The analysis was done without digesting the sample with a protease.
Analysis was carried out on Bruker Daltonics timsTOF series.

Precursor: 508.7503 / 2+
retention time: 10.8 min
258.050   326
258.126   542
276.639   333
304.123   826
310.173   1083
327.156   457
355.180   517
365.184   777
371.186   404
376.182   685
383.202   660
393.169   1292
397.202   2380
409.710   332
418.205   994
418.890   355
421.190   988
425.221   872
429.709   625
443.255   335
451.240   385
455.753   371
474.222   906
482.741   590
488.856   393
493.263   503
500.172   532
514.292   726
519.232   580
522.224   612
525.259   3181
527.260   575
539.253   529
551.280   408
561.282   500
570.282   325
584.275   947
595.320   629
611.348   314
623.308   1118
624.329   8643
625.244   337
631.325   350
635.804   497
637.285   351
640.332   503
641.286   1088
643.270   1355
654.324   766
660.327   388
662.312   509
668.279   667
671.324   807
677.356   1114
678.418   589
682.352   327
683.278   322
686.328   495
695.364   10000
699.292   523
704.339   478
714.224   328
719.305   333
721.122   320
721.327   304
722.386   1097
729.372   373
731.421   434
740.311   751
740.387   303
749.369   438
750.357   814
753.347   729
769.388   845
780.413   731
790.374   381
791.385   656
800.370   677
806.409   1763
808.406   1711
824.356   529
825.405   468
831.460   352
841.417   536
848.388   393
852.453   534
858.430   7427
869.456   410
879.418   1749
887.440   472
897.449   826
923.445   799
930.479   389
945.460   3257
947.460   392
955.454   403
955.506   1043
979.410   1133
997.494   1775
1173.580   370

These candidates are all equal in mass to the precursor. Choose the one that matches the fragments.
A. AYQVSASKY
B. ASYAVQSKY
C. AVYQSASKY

Chosen: B (ASYAVQSKY). Matching the b and y ions to the spectrum gives 5 for A, 10 for B and 4 for C.

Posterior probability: 0.99
Peaks accounted for: 310.173 -> y2, 397.202 -> y3, 525.259 -> y4, 624.329 -> y5, 695.364 -> y6, 858.430 -> y7, 429.709 -> y7 2+, 945.460 -> y8, 393.169 -> b4, 418.205 -> b8 2+, 677.356 -> y6-H2O, 841.417 -> y7-NH3, 304.123 -> b3-H2O, 474.222 -> b5-H2O, 409.710 -> b8-NH3 2+, 443.255 -> int. VQSK